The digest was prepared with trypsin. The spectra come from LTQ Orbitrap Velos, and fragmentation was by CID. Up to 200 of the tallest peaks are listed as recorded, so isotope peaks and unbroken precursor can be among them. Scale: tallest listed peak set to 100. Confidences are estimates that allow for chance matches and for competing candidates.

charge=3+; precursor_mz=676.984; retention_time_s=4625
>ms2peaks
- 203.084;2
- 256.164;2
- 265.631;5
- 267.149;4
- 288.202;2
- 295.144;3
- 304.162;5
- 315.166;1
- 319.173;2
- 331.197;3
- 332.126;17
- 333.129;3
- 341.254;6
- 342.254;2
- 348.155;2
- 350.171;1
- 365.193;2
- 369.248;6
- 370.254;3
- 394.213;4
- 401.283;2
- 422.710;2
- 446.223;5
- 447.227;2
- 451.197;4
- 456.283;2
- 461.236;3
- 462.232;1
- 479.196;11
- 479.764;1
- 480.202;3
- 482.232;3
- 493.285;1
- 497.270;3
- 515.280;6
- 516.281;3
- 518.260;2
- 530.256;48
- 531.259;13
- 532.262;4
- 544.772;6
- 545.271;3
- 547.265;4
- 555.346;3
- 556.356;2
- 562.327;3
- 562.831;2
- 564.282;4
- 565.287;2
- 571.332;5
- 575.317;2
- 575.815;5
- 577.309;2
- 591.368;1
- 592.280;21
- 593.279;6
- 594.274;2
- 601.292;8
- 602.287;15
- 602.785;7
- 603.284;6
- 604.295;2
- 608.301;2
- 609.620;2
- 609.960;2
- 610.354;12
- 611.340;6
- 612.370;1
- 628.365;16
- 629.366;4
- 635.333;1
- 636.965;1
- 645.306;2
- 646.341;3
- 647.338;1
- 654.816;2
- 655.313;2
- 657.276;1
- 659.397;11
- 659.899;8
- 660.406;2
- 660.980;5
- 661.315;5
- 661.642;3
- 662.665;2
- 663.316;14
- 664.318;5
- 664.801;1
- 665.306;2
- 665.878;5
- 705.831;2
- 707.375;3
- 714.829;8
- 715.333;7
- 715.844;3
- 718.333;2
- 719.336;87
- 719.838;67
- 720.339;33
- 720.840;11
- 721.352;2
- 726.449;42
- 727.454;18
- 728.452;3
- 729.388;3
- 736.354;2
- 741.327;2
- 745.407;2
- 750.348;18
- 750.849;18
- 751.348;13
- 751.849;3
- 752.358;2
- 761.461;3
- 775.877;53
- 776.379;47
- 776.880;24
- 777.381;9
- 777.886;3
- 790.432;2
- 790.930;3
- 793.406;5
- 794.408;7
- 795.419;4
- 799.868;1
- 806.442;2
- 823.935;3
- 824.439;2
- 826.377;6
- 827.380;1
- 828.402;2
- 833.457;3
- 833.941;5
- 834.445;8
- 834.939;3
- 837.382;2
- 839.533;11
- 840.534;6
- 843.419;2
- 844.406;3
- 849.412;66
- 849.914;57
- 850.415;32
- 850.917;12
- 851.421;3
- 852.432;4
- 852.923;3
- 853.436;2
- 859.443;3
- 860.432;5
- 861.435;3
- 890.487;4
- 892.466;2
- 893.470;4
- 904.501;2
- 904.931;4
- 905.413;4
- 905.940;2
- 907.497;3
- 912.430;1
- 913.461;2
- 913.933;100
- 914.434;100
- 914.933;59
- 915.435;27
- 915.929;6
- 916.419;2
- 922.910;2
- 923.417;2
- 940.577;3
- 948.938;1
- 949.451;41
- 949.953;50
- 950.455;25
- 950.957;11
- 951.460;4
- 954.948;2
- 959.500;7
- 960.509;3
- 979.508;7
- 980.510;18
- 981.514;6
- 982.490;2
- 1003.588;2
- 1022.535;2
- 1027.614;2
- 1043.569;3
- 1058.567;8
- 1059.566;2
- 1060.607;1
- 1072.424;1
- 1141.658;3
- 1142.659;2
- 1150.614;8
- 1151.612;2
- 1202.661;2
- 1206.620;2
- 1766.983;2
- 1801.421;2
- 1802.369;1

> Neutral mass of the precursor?
Evaluating 3 × (m/z − 1.00728) gives 2027.930 Da.

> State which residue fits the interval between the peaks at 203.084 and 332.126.
The peaks are 129.042 apart, matching glutamate (E) with residue mass 129.043.

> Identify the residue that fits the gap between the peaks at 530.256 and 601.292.
The interval measures 71.036 and matches alanine (A), residue mass 71.037.

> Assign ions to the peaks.
b2 = 203.084, y4^2 = 265.631, y2 = 304.162, int. DKA = 315.166, b3 = 332.126, b3 isotope = 333.129, int. AEF = 348.155, y6^2 = 365.193, y7^2 = 422.710, a4 = 451.197, int. AEFL = 461.236, b4 = 479.196, b4 isotope = 480.202, y4 = 530.256, y4 isotope = 531.259, y4 2nd isotope = 532.262, y9^2 = 544.772, y9^2 isotope = 545.271, a5 = 564.282, a5 isotope = 565.287, b5 = 592.280, b5 isotope = 593.279, y5 = 601.292, y10^2 = 602.287, y10^2 isotope = 602.785, y10^2 2nd isotope = 603.284, y15^3 = 609.620, b6-H2O = 645.306, b6 = 663.316, b6 isotope = 664.318, b12^2 = 714.829, b12^2 isotope = 715.333, y12^2 = 719.336, y12^2 isotope = 719.838, y12^2 2nd isotope = 720.339, y12^2 3rd isotope = 720.840, y6 = 729.388, b13^2 = 750.348, b13^2 isotope = 750.849, b13^2 2nd isotope = 751.348, b13^2 3rd isotope = 751.849, y13^2 = 775.877, y13^2 isotope = 776.379, y13^2 2nd isotope = 776.880, y13^2 3rd isotope = 777.381, b7 = 826.377, b7 isotope = 827.380, y7 = 844.406, y14^2 = 849.412, y14^2 isotope = 849.914, y14^2 2nd isotope = 850.415, y14^2 3rd isotope = 850.917, y15-H2O^2 = 904.931, y15-NH3^2 = 905.413, y15^2 = 913.933, y15^2 isotope = 914.434, y15^2 2nd isotope = 914.933, y15^2 3rd isotope = 915.435, y16^2 = 949.451, y16^2 isotope = 949.953, y16^2 2nd isotope = 950.455, y16^2 3rd isotope = 950.957

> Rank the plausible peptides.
{"MAEFLAYDMIDKAPEER": "99%"}